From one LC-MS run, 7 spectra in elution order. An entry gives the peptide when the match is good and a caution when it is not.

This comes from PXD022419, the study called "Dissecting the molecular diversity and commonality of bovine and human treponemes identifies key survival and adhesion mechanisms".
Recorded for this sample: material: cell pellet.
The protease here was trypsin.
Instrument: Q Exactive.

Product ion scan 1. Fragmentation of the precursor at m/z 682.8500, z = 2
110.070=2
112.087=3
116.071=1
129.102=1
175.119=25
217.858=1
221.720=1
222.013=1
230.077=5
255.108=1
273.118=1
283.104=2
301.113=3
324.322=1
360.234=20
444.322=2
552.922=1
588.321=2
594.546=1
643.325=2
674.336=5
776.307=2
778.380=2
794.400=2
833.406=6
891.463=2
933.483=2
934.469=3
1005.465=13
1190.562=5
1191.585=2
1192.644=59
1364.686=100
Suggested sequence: GDGAILVNQDGKR, carrying a sodium ion in place of a proton (+21.982 Da) at an undetermined site, probability 0.30; or something unlisted, probability 0.70
Interpreted peaks:
110.070=2 unknown
112.087=3 imm. R-NH3
116.071=1 unknown
129.102=1 unknown
175.119=25 y1
217.858=1 unknown
221.720=1 unknown
222.013=1 unknown
230.077=5 b3
255.108=1 unknown
273.118=1 a4
283.104=2 b4-H2O
301.113=3 b4
324.322=1 unknown
360.234=20 y3
444.322=2 unknown
552.922=1 unknown
588.321=2 y11-NH3(2+)
594.546=1 unknown
643.325=2 unknown
674.336=5 p-NH3(2+)
776.307=2 unknown
778.380=2 unknown
794.400=2 unknown
833.406=6 unknown
891.463=2 unknown
933.483=2 y8-H2O
934.469=3 y8-NH3
1005.465=13 b10
1190.562=5 b12
1191.585=2 unknown
1192.644=59 y11
1364.686=100 p

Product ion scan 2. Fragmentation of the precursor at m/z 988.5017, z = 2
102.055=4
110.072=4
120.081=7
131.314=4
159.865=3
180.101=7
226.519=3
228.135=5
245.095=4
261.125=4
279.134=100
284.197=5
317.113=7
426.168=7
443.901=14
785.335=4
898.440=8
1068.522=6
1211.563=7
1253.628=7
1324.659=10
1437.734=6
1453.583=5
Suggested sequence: IGGEFGVTHGLANAILM(ox)PY, probability 0.90
Mods: oxidation on M17
Formula: C90H138N22O26S
Monoisotopic mass: 1974.9873 Da
Specificity: one end was not made by the enzyme
Interpreted peaks:
102.055=4 imm. E
110.072=4 imm. H
120.081=7 imm. F
131.314=4 unknown
159.865=3 unknown
180.101=7 unknown
226.519=3 unknown
228.135=5 b3
245.095=4 M(ox)P internal
261.125=4 y2-H2O
279.134=100 y2
284.197=5 unknown
317.113=7 unknown
426.168=7 y3
443.901=14 unknown
785.335=4 unknown
898.440=8 b9
1068.522=6 unknown
1211.563=7 unknown
1253.628=7 b13
1324.659=10 b14
1437.734=6 b15
1453.583=5 unknown

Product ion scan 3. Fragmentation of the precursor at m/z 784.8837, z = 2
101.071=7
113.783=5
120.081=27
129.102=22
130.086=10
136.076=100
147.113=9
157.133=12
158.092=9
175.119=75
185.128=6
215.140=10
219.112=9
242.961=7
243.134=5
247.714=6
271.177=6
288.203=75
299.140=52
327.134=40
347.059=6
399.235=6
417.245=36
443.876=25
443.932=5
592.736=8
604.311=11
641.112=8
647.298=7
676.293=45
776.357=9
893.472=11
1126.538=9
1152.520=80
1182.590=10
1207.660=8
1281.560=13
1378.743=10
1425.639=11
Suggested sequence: YYVIDFTLDELR with a sodium ion in place of a proton (+21.982 Da); the site is not settled, probability 0.30; or something unlisted, probability 0.70
Interpreted peaks:
101.071=7 unknown
113.783=5 unknown
120.081=27 imm. F
129.102=22 unknown
130.086=10 unknown
136.076=100 imm. Y
147.113=9 unknown
157.133=12 unknown
158.092=9 y1-NH3
175.119=75 y1
185.128=6 unknown
215.140=10 TL internal
219.112=9 unknown
242.961=7 unknown
243.134=5 EL internal
247.714=6 unknown
271.177=6 y2-NH3
288.203=75 y2
299.140=52 a2
327.134=40 b2
347.059=6 unknown
399.235=6 y3-H2O
417.245=36 y3
443.876=25 unknown
443.932=5 unknown
592.736=8 unknown
604.311=11 unknown
641.112=8 unknown
647.298=7 unknown
676.293=45 b5
776.357=9 unknown
893.472=11 y7
1126.538=9 y9-NH3
1152.520=80 b9
1182.590=10 unknown
1207.660=8 unknown
1281.560=13 b10
1378.743=10 unknown
1425.639=11 unknown

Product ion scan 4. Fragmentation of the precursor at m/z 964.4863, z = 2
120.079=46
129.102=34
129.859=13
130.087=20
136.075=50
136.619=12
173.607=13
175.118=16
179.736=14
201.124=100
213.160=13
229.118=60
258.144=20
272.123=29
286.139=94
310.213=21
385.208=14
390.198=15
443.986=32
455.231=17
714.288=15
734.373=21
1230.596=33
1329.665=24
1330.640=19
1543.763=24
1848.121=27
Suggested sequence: DLGVDVVIEATGIYANEK + a sodium ion in place of a proton (+21.982 Da) (site open), probability 0.40; or something unlisted, probability 0.60
Interpreted peaks:
120.079=46 unknown
129.102=34 y1-H2O
129.859=13 unknown
130.087=20 y1-NH3
136.075=50 imm. Y
136.619=12 unknown
173.607=13 unknown
175.118=16 unknown
179.736=14 unknown
201.124=100 a2
213.160=13 VI internal
229.118=60 b2
258.144=20 a3
272.123=29 GVD internal
286.139=94 b3
310.213=21 unknown
385.208=14 b4
390.198=15 y3
443.986=32 unknown
455.231=17 unknown
714.288=15 unknown
734.373=21 unknown
1230.596=33 y11
1329.665=24 y12
1330.640=19 unknown
1543.763=24 y14
1848.121=27 unknown

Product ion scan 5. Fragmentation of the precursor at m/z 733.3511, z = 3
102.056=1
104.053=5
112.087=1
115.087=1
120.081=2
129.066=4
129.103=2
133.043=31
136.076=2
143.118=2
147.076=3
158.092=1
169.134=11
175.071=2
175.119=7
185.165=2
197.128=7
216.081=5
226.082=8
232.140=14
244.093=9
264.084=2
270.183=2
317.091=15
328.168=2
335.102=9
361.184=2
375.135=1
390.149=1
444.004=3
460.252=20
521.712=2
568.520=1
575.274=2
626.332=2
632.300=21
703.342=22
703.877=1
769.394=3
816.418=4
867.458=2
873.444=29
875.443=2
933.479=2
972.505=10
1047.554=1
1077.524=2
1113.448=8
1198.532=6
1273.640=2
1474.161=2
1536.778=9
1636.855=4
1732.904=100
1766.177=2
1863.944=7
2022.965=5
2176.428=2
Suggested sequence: not identified

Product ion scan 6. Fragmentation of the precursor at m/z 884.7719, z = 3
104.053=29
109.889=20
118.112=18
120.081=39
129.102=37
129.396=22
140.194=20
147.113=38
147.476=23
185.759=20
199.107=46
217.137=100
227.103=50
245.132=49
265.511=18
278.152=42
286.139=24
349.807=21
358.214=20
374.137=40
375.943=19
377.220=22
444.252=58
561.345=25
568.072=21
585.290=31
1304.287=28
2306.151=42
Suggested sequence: MLLFDEPTSALDPEM(ox)VGEVLAVMK picked at isotope +1, probability 0.90
Mods: oxidation on M15
Formula: C117H191N25O38S3
Monoisotopic mass: 2650.2944 Da
Interpreted peaks:
104.053=29 imm. M
109.889=20 unknown
118.112=18 unknown
120.081=39 imm. F
129.102=37 y1-H2O
129.396=22 unknown
140.194=20 unknown
147.113=38 y1
147.476=23 unknown
185.759=20 unknown
199.107=46 unknown
217.137=100 a2
227.103=50 unknown
245.132=49 b2
265.511=18 unknown
278.152=42 y2
286.139=24 PTS internal
349.807=21 unknown
358.214=20 b3
374.137=40 PEM(ox) internal
375.943=19 unknown
377.220=22 y3
444.252=58 unknown
561.345=25 y5
568.072=21 unknown
585.290=31 PTSALD internal
1304.287=28 unknown
2306.151=42 unknown

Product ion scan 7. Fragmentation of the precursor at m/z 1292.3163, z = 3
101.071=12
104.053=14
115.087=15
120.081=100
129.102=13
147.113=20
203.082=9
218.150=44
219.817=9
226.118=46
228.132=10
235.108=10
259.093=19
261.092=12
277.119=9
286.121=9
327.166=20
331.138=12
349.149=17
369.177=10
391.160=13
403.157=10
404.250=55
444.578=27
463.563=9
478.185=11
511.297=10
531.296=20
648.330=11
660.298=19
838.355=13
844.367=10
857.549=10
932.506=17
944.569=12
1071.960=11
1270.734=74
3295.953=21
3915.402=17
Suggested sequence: NSFESLVDFQINDFAMEEILFDPQTSGGLLISVAK, probability 0.60; or something unlisted, probability 0.40
Interpreted peaks:
101.071=12 imm. Q
104.053=14 imm. M
115.087=15 unknown
120.081=100 imm. F
129.102=13 y1-H2O
147.113=20 y1
203.082=9 AM internal
218.150=44 y2
219.817=9 unknown
226.118=46 PQ internal
228.132=10 IN internal
235.108=10 SF internal
259.093=19 EE internal
261.092=12 ME internal
277.119=9 FE internal
286.121=9 unknown
327.166=20 PQT internal
331.138=12 b3-H2O
349.149=17 b3
369.177=10 unknown
391.160=13 DFQ internal
403.157=10 unknown
404.250=55 y4
444.578=27 unknown
463.563=9 unknown
478.185=11 b4
511.297=10 unknown
531.296=20 unknown
648.330=11 unknown
660.298=19 b6-H2O
838.355=13 unknown
844.367=10 unknown
857.549=10 y9
932.506=17 unknown
944.569=12 y10
1071.960=11 unknown
1270.734=74 y13
3295.953=21 unknown
3915.402=17 unknown